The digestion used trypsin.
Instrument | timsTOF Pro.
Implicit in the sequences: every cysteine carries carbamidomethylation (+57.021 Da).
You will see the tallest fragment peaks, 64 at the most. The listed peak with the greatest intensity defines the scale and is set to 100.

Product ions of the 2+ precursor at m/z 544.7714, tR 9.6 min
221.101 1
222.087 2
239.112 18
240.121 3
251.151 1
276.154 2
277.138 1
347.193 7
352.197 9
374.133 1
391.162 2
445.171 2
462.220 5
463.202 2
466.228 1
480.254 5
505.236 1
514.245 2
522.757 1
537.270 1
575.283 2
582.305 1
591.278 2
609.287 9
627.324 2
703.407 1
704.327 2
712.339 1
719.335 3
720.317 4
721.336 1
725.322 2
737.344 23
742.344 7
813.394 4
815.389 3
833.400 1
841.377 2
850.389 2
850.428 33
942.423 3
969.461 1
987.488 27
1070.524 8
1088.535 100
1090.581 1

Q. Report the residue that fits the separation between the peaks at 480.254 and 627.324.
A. The gap amounts to 147.070; the matching residue is phenylalanine (F) at residue mass 147.068.

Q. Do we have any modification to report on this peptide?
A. No modifications to list.

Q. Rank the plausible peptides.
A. THIQFDAEK
Chance of being right: 0.99

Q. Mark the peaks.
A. 1088.535 precursor+, 850.428 y7+, 987.488 y8+, 737.344 y6+, 239.112 b2+, 352.197 b3+, 609.287 y5+, 347.193 y3+, 742.344 b6+, 462.220 y4+, 480.254 b4+, 813.394 b7+, 720.317 y6-NH3+, 719.335 y6-H2O+, 942.423 b8+, 627.324 b5+, 276.154 y2+, 591.278 y5-H2O+, 725.322 b6-NH3+, 463.202 b8-NH3++, 391.162 QFD internal, 221.101 b2-H2O+, 969.461 y8-H2O+, 833.400 y7-NH3+, 251.151 HI internal

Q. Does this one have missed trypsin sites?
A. No site was missed.

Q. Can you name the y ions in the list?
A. y2, y3, y4, y5, y6, y7 and y8.

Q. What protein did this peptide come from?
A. FAS1 domain-containing protein YLR001C (YLR001C, Q07895), residues 319 to 327.

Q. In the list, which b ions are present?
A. b2, b3, b4, b5, b6, b7 and b8.